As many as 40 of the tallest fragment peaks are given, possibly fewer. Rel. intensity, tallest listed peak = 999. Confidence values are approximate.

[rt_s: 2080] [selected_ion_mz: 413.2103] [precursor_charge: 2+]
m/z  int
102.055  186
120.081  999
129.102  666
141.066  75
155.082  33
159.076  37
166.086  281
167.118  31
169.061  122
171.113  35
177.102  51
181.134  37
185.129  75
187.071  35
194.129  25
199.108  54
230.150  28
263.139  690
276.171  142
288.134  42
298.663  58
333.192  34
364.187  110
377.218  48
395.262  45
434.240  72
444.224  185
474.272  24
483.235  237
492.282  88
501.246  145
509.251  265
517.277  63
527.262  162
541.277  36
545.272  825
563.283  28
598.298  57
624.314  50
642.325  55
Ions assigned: 120.08 = Imm-F | 545.27 = b5-H2O | 263.14 = y2 | 166.09 = y1 | 102.06 = a1 | 444.22 = b4-H2O | 276.17 = int FK | 169.06 = b2-H2O | 364.19 = y3 | 492.28 = y4 | 434.24 = int GFKT | 642.33 = b6-H2O | 199.11 = int TP | 377.22 = int FKT | 159.08 = a2 | 171.11 = int TP-CO | 187.07 = b2 | 333.19 = int GFK | 563.28 = b5 | 230.15 = int KT | 474.27 = y4-H2O
Top candidate: EGFKTPF, probability 99%
Modified residues: none
Chemical formula: C40H56N8O11
Calculated monoisotopic mass: 824.4069 Da
Precursor error: -1.0 ppm
Intensity explained: 65%
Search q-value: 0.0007
Species: Mus musculus
Neutral mass: 824.406 Da
Termini: one end was not made by the enzyme

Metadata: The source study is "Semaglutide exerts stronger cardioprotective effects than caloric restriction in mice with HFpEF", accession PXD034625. This sample is of Mus musculus origin. Aged female mice were fed a high-fat diet with angiotensin II infusion to model HFpEF, then treated with semaglutide, vehicle or pair feeding, and compared with chow controls. Left ventricle and plasma proteomes were measured. Sample details: material: blood plasma. Enzymatic digestion was performed using trypsin. These are HCD spectra.